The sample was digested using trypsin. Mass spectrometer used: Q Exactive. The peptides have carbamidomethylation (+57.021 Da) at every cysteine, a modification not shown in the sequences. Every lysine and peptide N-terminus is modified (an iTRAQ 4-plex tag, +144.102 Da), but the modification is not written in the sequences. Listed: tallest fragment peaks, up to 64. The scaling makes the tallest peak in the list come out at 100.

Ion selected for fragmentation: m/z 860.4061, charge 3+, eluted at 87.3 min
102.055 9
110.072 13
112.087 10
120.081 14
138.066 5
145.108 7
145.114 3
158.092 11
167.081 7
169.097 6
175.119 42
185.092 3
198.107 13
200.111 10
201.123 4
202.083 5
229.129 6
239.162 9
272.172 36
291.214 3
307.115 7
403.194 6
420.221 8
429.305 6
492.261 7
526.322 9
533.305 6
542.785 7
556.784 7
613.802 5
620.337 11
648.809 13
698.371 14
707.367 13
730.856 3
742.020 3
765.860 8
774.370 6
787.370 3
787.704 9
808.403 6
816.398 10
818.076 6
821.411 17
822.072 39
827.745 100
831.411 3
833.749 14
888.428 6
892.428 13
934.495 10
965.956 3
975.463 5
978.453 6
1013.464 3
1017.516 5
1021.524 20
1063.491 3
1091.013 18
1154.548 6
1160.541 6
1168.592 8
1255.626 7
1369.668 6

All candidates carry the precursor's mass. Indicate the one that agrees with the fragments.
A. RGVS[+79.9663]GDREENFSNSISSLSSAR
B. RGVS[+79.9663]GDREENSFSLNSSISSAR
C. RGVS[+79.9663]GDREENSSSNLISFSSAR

Choose B, RGVS[+79.9663]GDREENSFSLNSSISSAR.

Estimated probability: 99%
Ion assignments: p-H3PO4(3+) = 827.75 | y1 = 175.12 | y10 = 1021.52 | y21-H3PO4(2+) = 1091.01 | y8 = 821.41 | imm(F) = 120.08 | b6-H3PO4 = 698.37 | y16(2+) = 892.43 | y7 = 707.37 | y6 = 620.34 | y1-NH3 = 158.09 | y9 = 934.50 | imm(R-NH3) = 112.09 | imm(E) = 102.06 | b4-H3PO4 = 526.32 | y11 = 1168.59 | y4 = 420.22 | b9-H3PO4(2+) = 556.78 | y12 = 1255.63 | b8-H3PO4(2+) = 492.26 | intact tag = 145.11 | a3 = 429.31 | b13-H3PO4(2+) = 774.37 | y13 = 1369.67 | y5 = 533.31 | y2-NH3 = 229.13 | y18(2+) = 978.45 | y4-NH3 = 403.19 | b10-H3PO4(2+) = 613.80 | internal-NS = 202.08 | internal-SL = 201.12 | b12-H3PO4(2+) = 730.86